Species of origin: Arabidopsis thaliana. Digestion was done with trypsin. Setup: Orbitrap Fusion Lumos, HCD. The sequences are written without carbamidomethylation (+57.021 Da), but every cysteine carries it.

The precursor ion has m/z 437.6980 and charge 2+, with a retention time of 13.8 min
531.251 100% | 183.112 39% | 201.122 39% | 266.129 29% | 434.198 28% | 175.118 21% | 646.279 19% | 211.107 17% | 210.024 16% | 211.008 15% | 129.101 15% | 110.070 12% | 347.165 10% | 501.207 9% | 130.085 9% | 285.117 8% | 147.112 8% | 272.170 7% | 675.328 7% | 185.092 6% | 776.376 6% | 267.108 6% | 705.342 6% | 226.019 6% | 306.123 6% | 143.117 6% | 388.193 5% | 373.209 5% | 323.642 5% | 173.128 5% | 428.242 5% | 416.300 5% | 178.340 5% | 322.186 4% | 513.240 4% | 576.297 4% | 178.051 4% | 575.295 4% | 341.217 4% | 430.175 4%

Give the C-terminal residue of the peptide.
Arginine (R)

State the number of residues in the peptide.
Residues: 8.

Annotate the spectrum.
175.118 [y1 +R]; 347.165 [y3 +GD]; 434.198 [y4 +S]; 531.251 [y5 +P]; 266.129 [y5++]; 646.279 [y6 +D]; 323.642 [y6++]; 513.240 [y5-H2O]; 211.107 [b2-H2O]; 201.122 [a2]; 185.092 [internal PS]

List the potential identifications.
EVDPSGDR
Certainty: 99%

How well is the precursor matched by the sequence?
Taking 437.6987 as the calculated m/z, the error equals -1.6 ppm.

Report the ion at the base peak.
The peak at m/z 531.251 is y5: the last 5 residues (PSGDR), charge 1+.